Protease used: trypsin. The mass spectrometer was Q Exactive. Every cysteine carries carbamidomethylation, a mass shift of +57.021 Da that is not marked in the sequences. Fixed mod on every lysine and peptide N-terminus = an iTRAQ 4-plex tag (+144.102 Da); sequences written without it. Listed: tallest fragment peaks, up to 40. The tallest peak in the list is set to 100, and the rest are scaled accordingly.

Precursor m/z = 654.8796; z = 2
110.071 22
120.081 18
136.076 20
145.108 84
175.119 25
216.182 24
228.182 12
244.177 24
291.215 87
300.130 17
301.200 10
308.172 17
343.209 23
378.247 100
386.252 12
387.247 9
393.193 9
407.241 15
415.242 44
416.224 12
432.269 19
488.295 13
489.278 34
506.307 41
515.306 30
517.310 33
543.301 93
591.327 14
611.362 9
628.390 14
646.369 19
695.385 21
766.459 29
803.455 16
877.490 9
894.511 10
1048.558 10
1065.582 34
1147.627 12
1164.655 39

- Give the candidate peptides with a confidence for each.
  VGNQIFQSK
Chance of being right: 0.99

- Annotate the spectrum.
  378.25 y2
543.30 b4
291.22 y1
145.11 whole tag
415.24 b3
506.31 y3
489.28 y3-NH3
1065.58 y8
515.31 a4
766.46 y5
244.18 b1
216.18 a1
646.37 precursor-NH3++
120.08 F immonium
300.13 int(GNQ)
803.46 b6
488.30 y3-H2O
1048.56 y8-NH3
301.20 b2
894.51 y6
387.25 a3
877.49 y6-NH3

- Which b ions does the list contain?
  b1, b2, b3, b4 and b6.

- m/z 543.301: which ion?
  The signal at m/z 543.301 is annotated b4: the first 4 residues (VGNQ), charge 1+.